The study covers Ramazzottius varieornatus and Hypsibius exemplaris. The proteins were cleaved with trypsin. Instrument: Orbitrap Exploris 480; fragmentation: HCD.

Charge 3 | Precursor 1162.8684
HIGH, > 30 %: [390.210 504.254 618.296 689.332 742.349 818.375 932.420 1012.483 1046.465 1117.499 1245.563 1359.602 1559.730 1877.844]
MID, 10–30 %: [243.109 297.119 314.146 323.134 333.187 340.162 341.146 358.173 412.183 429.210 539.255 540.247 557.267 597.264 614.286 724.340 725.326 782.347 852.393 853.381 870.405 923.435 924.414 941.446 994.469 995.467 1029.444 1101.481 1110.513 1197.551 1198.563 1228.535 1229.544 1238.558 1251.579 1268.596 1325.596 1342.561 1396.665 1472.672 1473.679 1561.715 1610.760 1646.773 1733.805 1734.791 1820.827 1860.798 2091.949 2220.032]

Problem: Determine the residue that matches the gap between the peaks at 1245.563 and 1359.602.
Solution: The spacing comes out at 114.039. That corresponds to asparagine (N), residue mass 114.043.

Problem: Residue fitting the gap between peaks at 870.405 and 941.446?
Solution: The gap comes to 71.041. The residue that fits is alanine (A), residue mass 71.037.

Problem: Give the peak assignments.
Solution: 333.187 [y3 +GTR], 390.210 [y4 +G], 504.254 [y5 +N], 618.296 [y6 +N], 689.332 [y7 +A], 818.375 [y8 +E], 932.420 [y9 +N], 1046.465 [y10 +N], 1117.499 [y11 +A], 1245.563 [y12 +Q], 1359.602 [y13 +N], 1472.672 [y14 +I], 1559.730 [y15 +S], 1646.773 [y16 +S], 1733.805 [y17 +S], 1820.827 [y18 +S], 1877.844 [y19 +G], 358.173 [b3 +QTQ], 429.210 [b4 +A], 557.267 [b5 +Q], 614.286 [b6 +G], 742.349 [b7 +Q], 870.405 [b9 +GA], 941.446 [b10 +A], 1012.483 [b11 +A], 1197.551 [b13 +GQ], 1268.596 [b14 +A], 1396.665 [b16 +GA], 1029.444 [y10-NH3], 1228.535 [y12-NH3], 1342.561 [y13-NH3], 1860.798 [y19-NH3], 1101.481 [y24-NH3^2], 1229.544 [y27-NH3^2], 340.162 [b3-H2O], 341.146 [b3-NH3], 412.183 [b4-NH3], 539.255 [b5-H2O], 540.247 [b5-NH3], 597.264 [b6-NH3], 724.340 [b7-H2O], 725.326 [b7-NH3], 782.347 [b8-NH3], 852.393 [b9-H2O], 853.381 [b9-NH3], 923.435 [b10-H2O], 924.414 [b10-NH3], 994.469 [b11-H2O], 995.467 [b11-NH3], 1251.579 [b14-NH3], 243.109 [internal-NQ], 314.146 [internal-QGQ], 1198.563 [b13+i], 1473.679 [y14+i]

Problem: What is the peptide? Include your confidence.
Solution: QTQAQGQGAAAGQAGAGGVGSSSSINQANNEANNGGTR
Confidence: very high
Next best: -

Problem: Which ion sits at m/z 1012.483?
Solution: The peak at m/z 1012.483 belongs to b11, i.e. the first 11 residues (QTQAQGQGAAA), charge 1+.

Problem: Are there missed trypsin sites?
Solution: No.